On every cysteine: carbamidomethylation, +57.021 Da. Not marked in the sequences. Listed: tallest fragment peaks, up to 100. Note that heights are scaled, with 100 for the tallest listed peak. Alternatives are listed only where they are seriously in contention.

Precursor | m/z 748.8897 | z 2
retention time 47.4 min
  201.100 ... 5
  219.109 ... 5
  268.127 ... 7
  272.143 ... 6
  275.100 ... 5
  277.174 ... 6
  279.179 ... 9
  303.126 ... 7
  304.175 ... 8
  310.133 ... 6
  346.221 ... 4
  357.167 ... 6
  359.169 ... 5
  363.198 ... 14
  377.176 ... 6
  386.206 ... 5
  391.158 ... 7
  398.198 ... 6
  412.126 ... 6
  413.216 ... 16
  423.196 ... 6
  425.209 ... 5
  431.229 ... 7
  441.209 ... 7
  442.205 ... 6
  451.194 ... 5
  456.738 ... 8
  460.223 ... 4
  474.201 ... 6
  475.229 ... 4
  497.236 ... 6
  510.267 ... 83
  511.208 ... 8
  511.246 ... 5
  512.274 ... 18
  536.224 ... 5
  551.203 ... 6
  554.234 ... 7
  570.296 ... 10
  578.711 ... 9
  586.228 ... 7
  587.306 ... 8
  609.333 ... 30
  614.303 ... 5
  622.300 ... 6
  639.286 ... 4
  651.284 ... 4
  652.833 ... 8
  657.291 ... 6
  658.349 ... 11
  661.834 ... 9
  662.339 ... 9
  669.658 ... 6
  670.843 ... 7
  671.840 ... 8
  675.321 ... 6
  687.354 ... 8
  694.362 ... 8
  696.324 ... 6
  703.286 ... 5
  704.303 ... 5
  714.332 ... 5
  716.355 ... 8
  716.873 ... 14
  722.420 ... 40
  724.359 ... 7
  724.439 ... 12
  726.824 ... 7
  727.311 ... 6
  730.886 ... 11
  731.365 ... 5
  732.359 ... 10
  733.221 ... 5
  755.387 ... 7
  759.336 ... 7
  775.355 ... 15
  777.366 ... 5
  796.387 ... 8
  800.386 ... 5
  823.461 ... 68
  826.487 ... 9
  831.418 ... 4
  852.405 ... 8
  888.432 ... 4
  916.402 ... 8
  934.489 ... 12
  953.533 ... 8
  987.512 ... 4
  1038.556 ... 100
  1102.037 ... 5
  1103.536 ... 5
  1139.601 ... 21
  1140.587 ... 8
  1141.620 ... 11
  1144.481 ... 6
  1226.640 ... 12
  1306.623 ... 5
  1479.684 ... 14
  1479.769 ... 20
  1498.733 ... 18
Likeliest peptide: GVNSTSQTLVFSTR
How sure: 0.99
Elemental formula: C63H105N19O23
Monoisotopic mass: 1495.7631 Da
Share of listed intensity explained: 44%
Bonds covered: 9 of 13
Observed mass: 1495.765 Da
What each peak is:
- internal-NST, 303.13
- y3, 363.20
- b5-H2O, 441.21
- y4, 510.27
- y10++, 570.30
- y5, 609.33
- b7-NH3, 657.29
- y12-H2O++, 661.83
- y12-NH3++, 662.34
- y12++, 670.84
- y6, 722.42
- b8, 775.36
- y7, 823.46
- b9, 888.43
- y8-NH3, 934.49
- b10, 987.51
- y9, 1038.56
- y10, 1139.60
- y11, 1226.64

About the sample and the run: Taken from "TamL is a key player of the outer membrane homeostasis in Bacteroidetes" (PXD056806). The sample was obtained from Flavobacterium johnsoniae. Sample conditions: medium: CYE medium. For digestion, trypsin was used. The mass spectrometer used for acquisition was timsTOF Pro.